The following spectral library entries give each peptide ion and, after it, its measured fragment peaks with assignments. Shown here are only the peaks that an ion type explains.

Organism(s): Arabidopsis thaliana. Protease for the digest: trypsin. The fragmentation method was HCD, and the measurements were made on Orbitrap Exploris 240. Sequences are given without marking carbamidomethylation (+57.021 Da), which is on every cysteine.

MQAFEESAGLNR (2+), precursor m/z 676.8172
mz 120.08 intensity 32 (F immonium)
mz 175.12 intensity 27 (y1)
mz 232.11 intensity 6 (a2)
mz 243.08 intensity 19 (b2-NH3)
mz 260.11 intensity 88 (b2)
mz 331.14 intensity 39 (b3)
mz 459.27 intensity 9 (y4)
mz 617.34 intensity 33 (y6)
mz 746.38 intensity 36 (y7)
mz 875.43 intensity 49 (y8)
mz 1022.49 intensity 69 (y9)
mz 1093.53 intensity 100 (y10)
mz 1204.56 intensity 11 (y11-NH3)
Chance of being right: 99%